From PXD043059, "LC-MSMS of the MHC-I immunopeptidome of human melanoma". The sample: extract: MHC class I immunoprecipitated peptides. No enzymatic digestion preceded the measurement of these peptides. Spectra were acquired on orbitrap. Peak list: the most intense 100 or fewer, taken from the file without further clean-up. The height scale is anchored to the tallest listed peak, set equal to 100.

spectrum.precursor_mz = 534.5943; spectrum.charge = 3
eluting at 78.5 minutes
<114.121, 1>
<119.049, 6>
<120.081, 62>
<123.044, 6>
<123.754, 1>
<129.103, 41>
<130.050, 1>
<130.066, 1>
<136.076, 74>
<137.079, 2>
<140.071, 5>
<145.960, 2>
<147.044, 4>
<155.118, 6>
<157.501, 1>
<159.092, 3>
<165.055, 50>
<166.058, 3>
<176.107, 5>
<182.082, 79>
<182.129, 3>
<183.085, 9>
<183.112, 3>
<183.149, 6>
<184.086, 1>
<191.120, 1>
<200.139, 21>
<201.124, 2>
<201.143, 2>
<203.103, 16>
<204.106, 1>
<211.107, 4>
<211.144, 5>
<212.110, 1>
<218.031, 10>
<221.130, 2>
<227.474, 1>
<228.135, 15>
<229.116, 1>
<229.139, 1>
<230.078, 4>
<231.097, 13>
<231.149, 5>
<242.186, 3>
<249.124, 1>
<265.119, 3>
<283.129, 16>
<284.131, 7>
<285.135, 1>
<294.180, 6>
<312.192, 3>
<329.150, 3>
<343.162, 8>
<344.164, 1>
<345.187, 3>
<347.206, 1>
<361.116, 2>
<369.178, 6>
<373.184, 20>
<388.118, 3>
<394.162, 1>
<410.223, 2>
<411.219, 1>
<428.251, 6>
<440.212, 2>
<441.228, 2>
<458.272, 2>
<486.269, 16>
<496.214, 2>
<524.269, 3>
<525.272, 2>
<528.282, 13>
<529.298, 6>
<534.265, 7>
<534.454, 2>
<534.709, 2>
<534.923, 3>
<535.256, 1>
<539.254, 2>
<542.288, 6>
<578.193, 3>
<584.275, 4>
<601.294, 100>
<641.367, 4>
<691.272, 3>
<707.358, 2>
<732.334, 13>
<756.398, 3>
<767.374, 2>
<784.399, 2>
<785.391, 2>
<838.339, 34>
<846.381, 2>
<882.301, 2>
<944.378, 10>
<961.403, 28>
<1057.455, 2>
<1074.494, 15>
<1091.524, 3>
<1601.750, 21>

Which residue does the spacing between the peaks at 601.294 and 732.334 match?
That is a gap of 131.040, so it matches methionine (M) (residue mass 131.040).

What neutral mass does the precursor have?
Multiplying (m/z − 1.00728) by 3 gives a neutral mass of 1600.761 Da.

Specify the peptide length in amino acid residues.
13 amino acid residues.

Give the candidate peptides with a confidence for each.
RSEIDMNDIKAFY
Reliability: 99%
Next best: -

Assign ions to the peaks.
immonium F: 120.08
immonium Y: 136.08
immonium Y 13C: 137.08
y1: 182.08
y1 13C: 183.09
KA internal: 200.14
KA internal 13C: 201.14
ND internal: 230.08
IK internal: 242.19
y2: 329.15
NDI internal: 343.16
NDI internal 13C: 344.16
a3: 345.19
KAF internal: 347.21
DMN internal: 361.12
b3: 373.18
DIKA internal: 428.25
a4: 458.27
b4: 486.27
y4: 528.28
b5-NH3: 584.28
b5: 601.29
y5: 641.37
b6: 732.33
y6: 756.40
b7: 846.38
b8-NH3: 944.38
b8: 961.40
b9-NH3: 1057.46
b9: 1074.49

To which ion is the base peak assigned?
The ion at m/z 601.294 is b5, corresponding to the first 5 residues (RSEID), charge 1+.

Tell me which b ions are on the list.
b3, b4, b5, b6, b7, b8 and b9.

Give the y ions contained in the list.
y1, y2, y4, y5 and y6.